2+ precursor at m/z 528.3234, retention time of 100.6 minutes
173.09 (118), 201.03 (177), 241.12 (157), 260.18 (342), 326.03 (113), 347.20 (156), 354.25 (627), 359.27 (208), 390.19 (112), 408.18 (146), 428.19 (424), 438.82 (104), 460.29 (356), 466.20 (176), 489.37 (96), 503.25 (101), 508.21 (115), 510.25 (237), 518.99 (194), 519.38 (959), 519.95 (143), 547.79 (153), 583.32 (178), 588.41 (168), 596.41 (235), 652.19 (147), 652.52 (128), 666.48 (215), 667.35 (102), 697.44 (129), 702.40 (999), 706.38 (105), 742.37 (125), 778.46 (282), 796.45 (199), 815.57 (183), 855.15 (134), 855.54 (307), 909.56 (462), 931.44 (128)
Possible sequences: {"(fo)-VLLNQTVLK": "90%"}
Modified residues: formylation on the N-terminus
Calculated monoisotopic mass: 1054.6386 Da
Intensity explained: 58%
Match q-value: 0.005
Source protein: ABC transporter domain-containing protein (AB1Y20_005877, A0AB34J0P1)
Protein positions: 424-432
Species: Prymnesium parvum
Residues the ladder does not order: V1-L2
Ion assignments:
241.12,b2
260.18,y2
354.25,b3
359.27,y3
408.18,y7^2+
460.29,y4
519.38,prec-H2O^2+
588.41,y5
596.41,b5
697.44,b6
702.40,y6
778.46,b7-H2O
796.45,b7
815.57,y7
909.56,b8

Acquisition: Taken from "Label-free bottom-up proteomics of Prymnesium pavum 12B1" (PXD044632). The sample analysed here came from Prymnesium parvum. Recorded for this sample: strain: 12B1; material: lyophilized cell pellet; extract: tryptic peptides (urea/SDS lysate). The proteins had been digested by trypsin. Instrument: Orbitrap Fusion; fragmentation: CID. Fragment m/z values are accurate only to about 0.5.